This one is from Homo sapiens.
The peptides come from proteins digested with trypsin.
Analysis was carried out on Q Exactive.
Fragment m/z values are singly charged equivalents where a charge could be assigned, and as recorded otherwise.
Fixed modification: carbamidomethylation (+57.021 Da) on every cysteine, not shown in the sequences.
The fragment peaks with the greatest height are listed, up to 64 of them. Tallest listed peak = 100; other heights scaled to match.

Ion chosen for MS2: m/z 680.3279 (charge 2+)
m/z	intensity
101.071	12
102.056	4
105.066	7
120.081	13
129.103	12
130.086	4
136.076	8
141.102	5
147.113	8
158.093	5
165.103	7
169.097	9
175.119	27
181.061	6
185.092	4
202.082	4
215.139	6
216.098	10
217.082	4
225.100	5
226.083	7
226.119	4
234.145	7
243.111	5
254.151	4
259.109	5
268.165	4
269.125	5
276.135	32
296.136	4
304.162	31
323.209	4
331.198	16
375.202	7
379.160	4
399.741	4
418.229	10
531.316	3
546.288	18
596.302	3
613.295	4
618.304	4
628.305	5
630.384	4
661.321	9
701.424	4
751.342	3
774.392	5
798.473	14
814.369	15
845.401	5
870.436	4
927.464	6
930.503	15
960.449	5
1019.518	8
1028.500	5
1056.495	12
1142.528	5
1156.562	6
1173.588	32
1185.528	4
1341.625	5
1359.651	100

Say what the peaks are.
y1 +R = 175.119; y2 +E = 304.162; y4 +LE = 546.288; y5 +D = 661.321; y6 +L = 774.392; y7 +R = 930.503; y9 +QD = 1173.588; b7 = 814.369; b8 +L = 927.464; b9 +E = 1056.495; b10 +E = 1185.528; y1-NH3 = 158.093; y8-NH3 = 1028.500; y9-NH3 = 1156.562; parent = 1359.651; imm(Q) = 101.071; imm(E) = 102.056

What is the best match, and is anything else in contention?
ADQDRLDLEER, near certain